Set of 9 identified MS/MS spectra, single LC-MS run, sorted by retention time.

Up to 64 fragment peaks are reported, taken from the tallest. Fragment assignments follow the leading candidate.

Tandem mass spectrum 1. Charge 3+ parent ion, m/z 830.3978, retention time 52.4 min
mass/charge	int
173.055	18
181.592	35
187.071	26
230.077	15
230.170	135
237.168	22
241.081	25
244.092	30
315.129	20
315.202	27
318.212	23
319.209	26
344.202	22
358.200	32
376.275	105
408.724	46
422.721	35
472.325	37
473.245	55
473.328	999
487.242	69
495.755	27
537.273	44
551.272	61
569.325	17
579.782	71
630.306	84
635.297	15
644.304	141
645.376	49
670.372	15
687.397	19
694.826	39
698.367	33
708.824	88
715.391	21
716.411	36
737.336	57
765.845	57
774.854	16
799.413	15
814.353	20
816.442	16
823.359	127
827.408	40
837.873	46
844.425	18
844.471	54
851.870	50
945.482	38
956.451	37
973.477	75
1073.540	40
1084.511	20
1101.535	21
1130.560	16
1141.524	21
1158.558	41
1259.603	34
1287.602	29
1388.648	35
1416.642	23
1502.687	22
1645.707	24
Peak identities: y1 +K[TMT6plex] (376.28) | y2 +P (473.33) | y2++ (237.17) | y4 +GD (645.38) | y5 +A (716.41) | y7 +GA (844.47) | y10 +GGD (1073.54) | y10++ (537.27) | y13 +GEE (1388.65) | y13++ (694.83) | b4 (715.39) | b4++ (358.20) | b5++ +E (422.72) | b6 +E (973.48) | b6++ (487.24) | b7 +Q (1101.54) | b7++ (551.27) | b8 +G (1158.56) | b8++ (579.78) | b9 +E (1287.60) | b9++ (644.30) | b10 +E (1416.64) | b10++ (708.82) | b11++ +G (737.34) | b12++ +G (765.85) | b13 +D (1645.71) | b13++ (823.36) | b14++ +G (851.87) | b3-NH3 (569.33) | b4-NH3 (698.37) | b5-NH3 (827.41) | b6-NH3 (956.45) | b7-NH3 (1084.51) | b8-NH3 (1141.52) | b9-H2O++ (635.30) | b13-H2O++ (814.35) | a4 (687.40) | a6 (945.48) | a8 (1130.56) | a9 (1259.60) | internal GD (173.06) | internal GE (187.07) | internal GGD (230.08) | internal EGG (244.09) | internal EQG (315.13) | whole tag (230.17)
Possible sequences:
- [TMT6plex]-AREEEEQGEEGGDGAAGDPK[TMT6plex]: 99%
Calculated monoisotopic mass: 2488.1719 Da | Bonds covered: 15 of 19 | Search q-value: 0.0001 | Neutral mass: 2488.172 Da | Order taken from the database: A1-E4, G17-D18

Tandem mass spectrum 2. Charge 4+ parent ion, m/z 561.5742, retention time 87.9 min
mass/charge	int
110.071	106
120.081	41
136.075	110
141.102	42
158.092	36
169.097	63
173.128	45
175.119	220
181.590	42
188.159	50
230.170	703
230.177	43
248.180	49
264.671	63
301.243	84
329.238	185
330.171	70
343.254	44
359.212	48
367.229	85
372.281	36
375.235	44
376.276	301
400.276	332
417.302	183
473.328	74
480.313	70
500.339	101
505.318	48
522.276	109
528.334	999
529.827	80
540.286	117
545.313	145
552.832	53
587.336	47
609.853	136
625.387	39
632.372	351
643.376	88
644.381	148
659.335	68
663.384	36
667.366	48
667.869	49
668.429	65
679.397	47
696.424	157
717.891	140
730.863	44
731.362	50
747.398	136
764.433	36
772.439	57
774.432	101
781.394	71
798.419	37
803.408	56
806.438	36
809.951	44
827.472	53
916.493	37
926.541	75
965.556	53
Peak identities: y1 +R (175.12) | y3 +TV (375.24) | y6 +GTV (632.37) | y7 +D (747.40) | y8++ +K[TMT6plex] (552.83) | y9++ +N (609.85) | y10++ +D (667.37) | y11++ +T (717.89) | y12++ +I (774.43) | y13++ +A (809.95) | b1 +[TMT6plex]-V (329.24) | b2 +A (400.28) | b3 +Q (528.33) | b4 +P (625.39) | b5 +A (696.42) | y1-NH3 (158.09) | b5-NH3 (679.40) | a1 (301.24) | a2 (372.28) | a3 (500.34) | a5 (668.43) | internal PA-CO (141.10) | internal PA (169.10) | internal DNK[TMT6plex] (587.34) | whole tag (230.17) | y10++ M+1 (667.87)
Possible sequences:
- [TMT6plex]-VAQPAITDNK[TMT6plex]DGTVTVR: 99%
Calculated monoisotopic mass: 2242.2687 Da | Bonds covered: 13 of 16 | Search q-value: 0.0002 | Protein: Filamin A, alpha (FLNA, A0A0B8RSX6) | Residues: 1807-1823 | Neutral mass: 2242.268 Da | Order taken from the database: G12-V14, T15-V16

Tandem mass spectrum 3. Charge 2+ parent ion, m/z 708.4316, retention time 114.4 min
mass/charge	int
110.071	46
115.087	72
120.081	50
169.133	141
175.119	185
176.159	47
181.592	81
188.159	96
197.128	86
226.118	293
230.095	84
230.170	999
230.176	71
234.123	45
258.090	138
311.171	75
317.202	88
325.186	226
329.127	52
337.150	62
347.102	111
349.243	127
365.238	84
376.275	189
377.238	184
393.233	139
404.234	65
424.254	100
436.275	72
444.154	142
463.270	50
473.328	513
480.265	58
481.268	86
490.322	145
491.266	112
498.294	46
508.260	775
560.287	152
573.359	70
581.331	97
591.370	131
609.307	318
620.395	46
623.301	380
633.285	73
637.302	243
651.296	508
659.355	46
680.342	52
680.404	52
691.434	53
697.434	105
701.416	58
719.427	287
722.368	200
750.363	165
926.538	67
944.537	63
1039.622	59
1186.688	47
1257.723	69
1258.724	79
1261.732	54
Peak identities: y1 +R (175.12) | y6 (697.43) | y8 +TQ (926.54) | y9 +L (1039.62) | b1 +[TMT6plex]-F (377.24) | b2 +L (490.32) | b3 +T (591.37) | b4 +Q (719.43) | b6 +PQ (944.54) | y6-NH3 (680.40) | b3-H2O (573.36) | b4-H2O (701.42) | a1 (349.24) | a4 (691.43) | imm F (120.08) | whole tag (230.17)
Possible sequences:
- [TMT6plex]-FLTQPQVVVR: 99%
Calculated monoisotopic mass: 1414.8499 Da | Bonds covered: 6 of 9 | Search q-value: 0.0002 | Protein: Synaptogyrin (SYNGR2, A0A4X1UQJ6) | Residues: 20-29 | Neutral mass: 1414.849 Da | Order taken from the database: P5-Q6

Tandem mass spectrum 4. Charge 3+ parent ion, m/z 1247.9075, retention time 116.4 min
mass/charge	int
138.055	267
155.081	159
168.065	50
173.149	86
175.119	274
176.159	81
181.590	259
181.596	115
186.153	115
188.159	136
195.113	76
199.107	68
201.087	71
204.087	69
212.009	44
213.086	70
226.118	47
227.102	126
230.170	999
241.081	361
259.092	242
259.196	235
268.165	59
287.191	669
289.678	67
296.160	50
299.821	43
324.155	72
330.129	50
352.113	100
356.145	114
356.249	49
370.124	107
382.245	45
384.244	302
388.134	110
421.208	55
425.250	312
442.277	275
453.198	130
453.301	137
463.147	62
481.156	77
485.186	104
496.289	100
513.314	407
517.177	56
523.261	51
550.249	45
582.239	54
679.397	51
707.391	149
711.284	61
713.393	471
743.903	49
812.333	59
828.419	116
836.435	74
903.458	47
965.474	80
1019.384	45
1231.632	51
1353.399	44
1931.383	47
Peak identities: y1 +R (175.12) | y4 +PGI (442.28) | y5 +A (513.31) | y7 +AE (713.39) | y8 +D (828.42) | y12++ (743.90) | b1 +[TMT6plex]-G (287.19) | b2 +P (384.24) | b5 +PPE (707.39) | b6 +E (836.44) | b7 +E (965.47) | y4-NH3 (425.25) | y5-NH3 (496.29) | a1 (259.20) | a2 (356.25) | a3 (453.30) | a5 (679.40) | internal PG (155.08) | internal PP (195.11) | internal PE-CO (199.11) | internal EA (201.09) | internal APG (226.12) | internal PE (227.10) | internal EE-H2O (241.08) | internal EE (259.09) | internal PGI (268.17) | internal PPE (324.16) | internal EEA (330.13) | internal PEE (356.15) | internal EEE-H2O (370.12) | internal EEE (388.13) | internal PPPE (421.21) | internal PPEE (453.20) | internal PEEE (485.19) | internal EEEE (517.18) | internal PPPEE (550.25) | internal PPEEE (582.24) | internal PPEEEE (711.28) | whole tag (230.17)
Possible sequences:
- [TMT6plex]-GPPPEEEEEEEEEEEEEATK[TMT6plex]EDAEAPGIR: 90%
Calculated monoisotopic mass: 3740.6954 Da | Bonds covered: 11 of 28 | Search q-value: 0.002 | Protein: Hepatoma-derived growth factor (HDGF, A0A0B8RSU5) | Residues: 209-237 | Neutral mass: 3740.701 Da | Order taken from the database: P3-E5, A18-E21, A23-E24, P26-I28

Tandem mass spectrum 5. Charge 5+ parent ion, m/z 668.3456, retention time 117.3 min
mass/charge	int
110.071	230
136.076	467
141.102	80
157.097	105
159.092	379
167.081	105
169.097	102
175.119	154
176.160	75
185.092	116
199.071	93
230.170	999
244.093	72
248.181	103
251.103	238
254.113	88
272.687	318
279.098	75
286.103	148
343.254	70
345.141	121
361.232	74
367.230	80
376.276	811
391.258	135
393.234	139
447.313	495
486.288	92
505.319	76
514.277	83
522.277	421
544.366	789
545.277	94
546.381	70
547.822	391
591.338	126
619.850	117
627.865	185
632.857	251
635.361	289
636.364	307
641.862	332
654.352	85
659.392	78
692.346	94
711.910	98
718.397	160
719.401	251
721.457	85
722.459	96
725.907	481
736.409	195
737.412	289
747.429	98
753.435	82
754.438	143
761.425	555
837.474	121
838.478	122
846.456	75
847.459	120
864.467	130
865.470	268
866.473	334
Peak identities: y1 +K[TMT6plex] (376.28) | y2 +A (447.31) | y3 +P (544.37) | y3++ (272.69) | y4 +D (659.39) | b1 +[TMT6plex]-H (367.23) | b3++ +GK[TMT6plex] (391.26) | b6++ +PTD (547.82) | b7++ +S (591.34) | b8++ +T (641.86) | b10++ +PA (725.91) | b11++ +A (761.43) | b8-H2O++ (632.86) | internal PA-CO (141.10) | internal PA (169.10) | internal QD (244.09) | internal YS (251.10) | internal DY (279.10) | internal TQD (345.14) | imm H (110.07) | imm Y (136.08) | imm W (159.09) | whole tag (230.17)
Possible sequences:
- [TMT6plex]-HGK[TMT6plex]PTDSTPAAWTQDYVDYSDPAK[TMT6plex]: 90%
Calculated monoisotopic mass: 3336.6871 Da | Bonds covered: 11 of 23 | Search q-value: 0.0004 | Neutral mass: 3336.692 Da | Order taken from the database: G2-K3, P4-D6, P9-A10, W12-S20

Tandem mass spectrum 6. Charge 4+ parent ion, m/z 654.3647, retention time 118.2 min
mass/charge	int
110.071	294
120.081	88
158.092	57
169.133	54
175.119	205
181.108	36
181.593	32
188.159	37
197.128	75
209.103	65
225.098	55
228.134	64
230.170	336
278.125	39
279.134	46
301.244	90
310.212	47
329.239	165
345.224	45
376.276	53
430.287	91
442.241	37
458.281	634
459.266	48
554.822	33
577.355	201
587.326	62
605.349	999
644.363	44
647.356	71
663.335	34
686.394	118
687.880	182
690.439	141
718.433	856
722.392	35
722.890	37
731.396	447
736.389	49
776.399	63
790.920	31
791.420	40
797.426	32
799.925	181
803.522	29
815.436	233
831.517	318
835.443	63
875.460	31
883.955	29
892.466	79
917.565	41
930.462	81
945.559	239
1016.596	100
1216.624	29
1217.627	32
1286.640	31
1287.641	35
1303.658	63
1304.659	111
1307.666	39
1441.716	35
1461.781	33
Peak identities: y1 +R (175.12) | y3 +AV (345.22) | y4 +N (459.27) | y5 +Q (587.33) | y6 +V (686.39) | y7 +E (815.44) | y8 +D (930.46) | y9++ +K[TMT6plex] (644.36) | y10++ +S (687.88) | y11 +S (1461.78) | y11++ (731.40) | y12++ +H (799.93) | y13++ +A (835.44) | y14++ +N (892.47) | b1 +[TMT6plex]-V (329.24) | b2 +E (458.28) | b3 +F (605.35) | b4 +L (718.43) | b5 +L (831.52) | b6 +N (945.56) | b7 +A (1016.60) | y1-NH3 (158.09) | y4-NH3 (442.24) | y7-H2O (797.43) | y11-H2O++ (722.39) | y11-NH3++ (722.89) | y12-H2O++ (790.92) | y12-NH3++ (791.42) | y14-NH3++ (883.96) | a1 (301.24) | a2 (430.29) | a3 (577.36) | a4 (690.44) | a5 (803.52) | a6 (917.57) | internal AH-CO (181.11) | internal AH (209.10) | internal HS (225.10) | internal LN (228.13) | internal SSK[TMT6plex]D (647.36) | imm H (110.07) | imm F (120.08) | whole tag (230.17)
Possible sequences:
- [TMT6plex]-VEFLLNAHSSK[TMT6plex]DEVQNAVR: 99%
Calculated monoisotopic mass: 2613.4280 Da | Bonds covered: 17 of 18 | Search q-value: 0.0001 | Neutral mass: 2613.430 Da | Order taken from the database: A17-V18

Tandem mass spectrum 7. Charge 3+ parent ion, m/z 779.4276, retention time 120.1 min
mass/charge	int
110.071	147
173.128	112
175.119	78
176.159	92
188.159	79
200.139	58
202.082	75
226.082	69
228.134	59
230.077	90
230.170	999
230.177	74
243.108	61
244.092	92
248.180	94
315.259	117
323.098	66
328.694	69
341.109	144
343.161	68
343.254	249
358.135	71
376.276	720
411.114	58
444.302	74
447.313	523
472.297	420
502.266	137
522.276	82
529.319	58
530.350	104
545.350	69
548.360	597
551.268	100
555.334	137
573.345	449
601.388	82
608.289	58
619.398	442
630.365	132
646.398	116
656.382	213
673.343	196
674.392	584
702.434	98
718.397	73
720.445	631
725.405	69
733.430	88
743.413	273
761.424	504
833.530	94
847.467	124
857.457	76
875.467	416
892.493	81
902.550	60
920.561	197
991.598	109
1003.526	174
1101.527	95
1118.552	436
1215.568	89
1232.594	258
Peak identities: y1 +K[TMT6plex] (376.28) | y2 +A (447.31) | y3 +T (548.36) | y4 +A (619.40) | y5 +T (720.45) | y6 +I (833.53) | y7 +S (920.56) | y8 +A (991.60) | b1 +[TMT6plex]-L (343.25) | b2 +E (472.30) | b3 +T (573.35) | b4 +T (674.39) | b5 +S (761.42) | b6 +N (875.47) | b7 +Q (1003.53) | b8 +D (1118.55) | b9 +N (1232.59) | y3-H2O (530.35) | y4-H2O (601.39) | y5-H2O (702.43) | y7-H2O (902.55) | b3-H2O (555.33) | b4-H2O (656.38) | b5-H2O (743.41) | b6-H2O (857.46) | b8-NH3 (1101.53) | b9-NH3 (1215.57) | a1 (315.26) | a2 (444.30) | a3 (545.35) | a4 (646.40) | a5 (733.43) | a6 (847.47) | internal NL-CO (200.14) | internal SN (202.08) | internal NL (228.13) | internal DN (230.08) | internal NQ (243.11) | internal QD (244.09) | internal DNL (343.16) | internal NQD (358.14) | whole tag (230.17)
Possible sequences:
- [TMT6plex]-LETTSNQDNLASITATAK[TMT6plex]: 99%
Calculated monoisotopic mass: 2335.2637 Da | Bonds covered: 17 of 17 | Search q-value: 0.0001 | Neutral mass: 2335.261 Da | Order taken from the database: none

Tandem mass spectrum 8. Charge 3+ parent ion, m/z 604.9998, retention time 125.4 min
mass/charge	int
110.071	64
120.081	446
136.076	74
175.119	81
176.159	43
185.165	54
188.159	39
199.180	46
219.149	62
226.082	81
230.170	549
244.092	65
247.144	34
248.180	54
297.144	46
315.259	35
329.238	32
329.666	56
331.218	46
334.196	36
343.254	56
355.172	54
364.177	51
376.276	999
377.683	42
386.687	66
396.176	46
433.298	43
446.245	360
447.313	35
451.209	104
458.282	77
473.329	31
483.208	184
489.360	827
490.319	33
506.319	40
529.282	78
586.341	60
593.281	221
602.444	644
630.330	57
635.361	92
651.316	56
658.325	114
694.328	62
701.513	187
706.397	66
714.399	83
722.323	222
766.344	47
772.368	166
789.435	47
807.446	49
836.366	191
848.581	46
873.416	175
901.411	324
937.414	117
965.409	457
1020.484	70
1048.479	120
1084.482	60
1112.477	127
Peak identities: y1 +K[TMT6plex] (376.28) | y2 +I (489.36) | y3 +I (602.44) | y4 +V (701.51) | y5 +F (848.58) | b1 +[TMT6plex]-T (331.22) | b2 +D (446.25) | b3 +M[Oxidation] (593.28) | b4 +E (722.32) | b5 +N (836.37) | b6 +E (965.41) | b7 +F (1112.48) | b3-CH4SO (529.28) | b4-CH4SO (658.33) | b5-CH4SO (772.37) | b6-CH4SO (901.41) | b7-CH4SO (1048.48) | a4 (694.33) | a6 (937.41) | a7 (1084.48) | internal FV-CO (219.15) | internal EN-H2O (226.08) | internal EN (244.09) | internal FV (247.14) | imm F (120.08) | whole tag (230.17)
Possible sequences:
- [TMT6plex]-TDM[Oxidation]ENEFVIIK[TMT6plex]: 99%
Calculated monoisotopic mass: 1811.9745 Da | Bonds covered: 10 of 10 | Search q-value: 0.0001 | Neutral mass: 1811.978 Da | Order taken from the database: none

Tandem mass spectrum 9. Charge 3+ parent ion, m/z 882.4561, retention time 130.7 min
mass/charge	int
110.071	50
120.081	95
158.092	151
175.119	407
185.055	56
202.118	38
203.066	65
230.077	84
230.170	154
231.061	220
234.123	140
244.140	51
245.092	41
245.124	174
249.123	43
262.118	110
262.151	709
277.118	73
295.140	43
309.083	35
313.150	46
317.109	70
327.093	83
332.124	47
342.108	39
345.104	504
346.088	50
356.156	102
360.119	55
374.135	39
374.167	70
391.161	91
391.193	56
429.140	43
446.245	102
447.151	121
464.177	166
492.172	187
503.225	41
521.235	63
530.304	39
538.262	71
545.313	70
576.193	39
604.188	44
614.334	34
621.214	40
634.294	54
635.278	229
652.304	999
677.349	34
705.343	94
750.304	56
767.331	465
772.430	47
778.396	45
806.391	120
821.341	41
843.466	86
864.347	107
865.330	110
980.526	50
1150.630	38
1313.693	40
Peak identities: y1 +R (175.12) | y5 (530.30) | y7 +LE (772.43) | y8 +A (843.47) | y9 +H (980.53) | y11 +GL (1150.63) | y12 +Y (1313.69) | b2 +[TMT6plex]-TD (446.25) | b3 +V (545.31) | b4 +C[Carbamidomethyl] (705.34) | b5 +T (806.39) | y1-NH3 (158.09) | a4 (677.35) | a5 (778.40) | imm H (110.07) | whole tag (230.17)
Possible sequences:
- [TMT6plex]-TDVC[Carbamidomethyl]TPGGTTIYGLHALEQGGLR: 99%
Calculated monoisotopic mass: 2644.3482 Da | Bonds covered: 11 of 22 | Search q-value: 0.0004 | Protein: Pyrroline-5-carboxylate reductase (PYCR3, A0A8D0PAM0) | Residues: 238-260 | Neutral mass: 2644.346 Da | Order taken from the database: T1-D2, P6-I11, G13-L14, L17-E18, Q19-L22

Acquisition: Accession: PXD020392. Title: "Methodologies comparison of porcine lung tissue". The biological source of the sample is Sus scrofa domesticus. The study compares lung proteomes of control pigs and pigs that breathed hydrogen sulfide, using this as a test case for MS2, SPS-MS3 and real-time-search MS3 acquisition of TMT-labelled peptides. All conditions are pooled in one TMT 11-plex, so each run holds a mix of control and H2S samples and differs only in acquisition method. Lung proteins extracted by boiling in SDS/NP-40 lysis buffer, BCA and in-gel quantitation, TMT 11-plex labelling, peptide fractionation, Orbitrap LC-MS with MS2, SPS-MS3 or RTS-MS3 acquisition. Recorded for this sample: material: lung tissue; tmt mix: control and hydrogen sulfide inhalation lung samples; fraction: fraction 4. Enzymatic digestion was performed using trypsin. The measurements used Orbitrap Fusion Lumos as the mass spectrometer and HCD for fragmentation.